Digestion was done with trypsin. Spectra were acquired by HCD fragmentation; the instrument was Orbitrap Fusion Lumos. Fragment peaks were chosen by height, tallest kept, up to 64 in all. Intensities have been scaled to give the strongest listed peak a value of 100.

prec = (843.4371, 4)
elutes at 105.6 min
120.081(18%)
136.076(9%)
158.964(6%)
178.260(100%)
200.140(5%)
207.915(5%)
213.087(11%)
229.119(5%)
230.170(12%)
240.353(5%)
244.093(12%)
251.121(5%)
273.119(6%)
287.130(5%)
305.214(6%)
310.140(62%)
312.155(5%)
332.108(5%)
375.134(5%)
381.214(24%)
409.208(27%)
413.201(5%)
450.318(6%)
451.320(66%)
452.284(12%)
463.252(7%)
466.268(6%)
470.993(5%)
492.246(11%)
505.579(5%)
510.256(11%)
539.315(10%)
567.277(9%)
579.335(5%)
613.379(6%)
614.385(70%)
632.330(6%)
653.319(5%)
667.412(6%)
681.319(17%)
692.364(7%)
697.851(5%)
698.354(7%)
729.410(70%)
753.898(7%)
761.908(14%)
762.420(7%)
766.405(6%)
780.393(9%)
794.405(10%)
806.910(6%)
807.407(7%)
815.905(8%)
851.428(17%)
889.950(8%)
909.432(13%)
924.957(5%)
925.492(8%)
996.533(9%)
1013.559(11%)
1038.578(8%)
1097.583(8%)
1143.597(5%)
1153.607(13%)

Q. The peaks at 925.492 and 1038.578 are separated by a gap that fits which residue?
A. The gap equals 113.086 and corresponds to leucine or isoleucine (L/I), which has a residue mass of 113.084.

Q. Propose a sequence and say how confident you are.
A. FSK[TMTpro]EEIDQMFAAFPPDVTGNLDYK[TMTpro] (prob. 99%)

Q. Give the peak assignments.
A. imm(F) 120.081, imm(Y) 136.076, int(PD) 213.087, int(ID) 229.119, int(DQ) 244.093, int(TGN) 273.119, tag ion 305.214, int(PPD) 310.140, int(PDV) 312.155, int(DQM) 375.134, int(PPDV) 409.208, int(PDVT) 413.201, y1+ 451.320, b5++ 463.252, int(PPDVT) 510.256, int(PPDVTG) 567.277, y2+ 614.385, b8-H2O++ 632.330, b3+ 667.412, b9-H2O++ 697.851, b9-H2O++ isotope 698.354, y3+ 729.410, y11++ 761.908, b10++ 780.393, b11-H2O++ 806.910, b11-H2O++ isotope 807.407, b11++ 815.905, b12++ 851.428, b13++ 924.957, b5+ 925.492, y6-NH3+ 996.533, y6+ 1013.559, b6+ 1038.578, y7-NH3+ 1097.583, b7+ 1153.607

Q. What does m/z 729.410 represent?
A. m/z 729.410 = y3+; the last 3 residues (DYK), charge 1+.